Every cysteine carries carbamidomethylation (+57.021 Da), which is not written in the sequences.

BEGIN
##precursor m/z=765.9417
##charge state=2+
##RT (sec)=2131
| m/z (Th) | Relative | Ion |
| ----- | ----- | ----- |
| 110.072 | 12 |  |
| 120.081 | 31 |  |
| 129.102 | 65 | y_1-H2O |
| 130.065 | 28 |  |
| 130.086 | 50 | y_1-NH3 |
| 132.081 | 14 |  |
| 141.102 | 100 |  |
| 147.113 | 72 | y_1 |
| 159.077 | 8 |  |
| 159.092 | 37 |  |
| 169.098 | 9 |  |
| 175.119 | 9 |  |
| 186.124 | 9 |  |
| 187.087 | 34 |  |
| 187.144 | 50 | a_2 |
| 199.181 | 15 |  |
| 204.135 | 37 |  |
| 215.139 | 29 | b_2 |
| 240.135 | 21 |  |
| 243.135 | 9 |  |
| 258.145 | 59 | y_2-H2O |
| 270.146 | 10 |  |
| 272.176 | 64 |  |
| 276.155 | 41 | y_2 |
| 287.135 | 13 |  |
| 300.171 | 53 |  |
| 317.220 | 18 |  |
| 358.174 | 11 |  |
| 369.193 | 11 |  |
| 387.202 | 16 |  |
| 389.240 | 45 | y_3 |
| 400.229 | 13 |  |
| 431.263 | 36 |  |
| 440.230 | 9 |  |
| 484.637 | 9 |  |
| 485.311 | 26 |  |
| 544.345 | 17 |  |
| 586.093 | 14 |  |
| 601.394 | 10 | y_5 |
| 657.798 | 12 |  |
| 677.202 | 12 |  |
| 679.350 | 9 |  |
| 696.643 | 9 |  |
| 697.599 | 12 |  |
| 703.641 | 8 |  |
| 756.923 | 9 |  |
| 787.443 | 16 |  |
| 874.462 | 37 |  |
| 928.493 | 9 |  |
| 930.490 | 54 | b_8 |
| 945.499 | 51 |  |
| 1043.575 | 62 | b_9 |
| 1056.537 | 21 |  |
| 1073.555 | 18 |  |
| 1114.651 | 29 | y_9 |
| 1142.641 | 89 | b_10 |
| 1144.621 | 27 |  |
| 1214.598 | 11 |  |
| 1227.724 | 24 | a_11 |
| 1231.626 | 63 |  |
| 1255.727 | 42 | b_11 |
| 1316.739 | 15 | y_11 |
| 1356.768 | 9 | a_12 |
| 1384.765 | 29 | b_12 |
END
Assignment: TLTTLREDLVLEK
Posterior probability: 99%
Elemental formula: C67H119N17O23
Theoretical neutral mass: 1529.8665 Da
Bonds covered: 7 of 12
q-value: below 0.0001
Precursor neutral mass: 1529.869 Da
Stretches of unproven order: T1-L2, L5-D8

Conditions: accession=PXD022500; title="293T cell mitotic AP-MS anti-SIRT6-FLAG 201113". The biological material was derived from Homo sapiens. Sample details: strain: HEK293T; material: cells; treatment: paclitaxel (mitotic arrest); time: mitosis; medium: DMEM with 10% fetal bovine serum; extract: anti-FLAG immunoprecipitation, in-gel digest. The proteins were cleaved with trypsin. Setup: Q Exactive HF, HCD.